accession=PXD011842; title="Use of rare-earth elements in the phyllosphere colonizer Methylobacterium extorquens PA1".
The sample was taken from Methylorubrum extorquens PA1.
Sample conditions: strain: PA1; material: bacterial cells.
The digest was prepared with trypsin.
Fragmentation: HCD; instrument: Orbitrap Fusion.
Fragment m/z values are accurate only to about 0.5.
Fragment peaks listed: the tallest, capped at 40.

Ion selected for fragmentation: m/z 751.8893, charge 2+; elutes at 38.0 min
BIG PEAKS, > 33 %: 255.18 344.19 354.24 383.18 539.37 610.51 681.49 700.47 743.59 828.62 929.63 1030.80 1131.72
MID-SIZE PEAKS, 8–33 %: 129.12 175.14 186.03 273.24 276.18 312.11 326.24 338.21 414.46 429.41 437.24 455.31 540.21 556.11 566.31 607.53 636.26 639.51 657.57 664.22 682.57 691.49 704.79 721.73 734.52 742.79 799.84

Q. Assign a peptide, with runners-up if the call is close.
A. AGGSVTTTFAAGVAHR - confident, 99%

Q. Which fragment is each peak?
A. b2+ = 129.12, y1+ = 175.14, b3+ = 186.03, b4-H2O+ = 255.18, b4+ = 273.24, y2+ = 312.11, b5-H2O+ = 354.24, y3+ = 383.18, b6-H2O+ = 455.31, y5+ = 539.37, y5+ M+1 = 540.21, y11++ = 566.31, y6+ = 610.51, b8-H2O+ = 657.57, y7+ = 681.49, y7+ M+1 = 682.57, parent-H2O++ = 742.79, y8+ = 828.62, y9+ = 929.63, y10+ = 1030.80, y11+ = 1131.72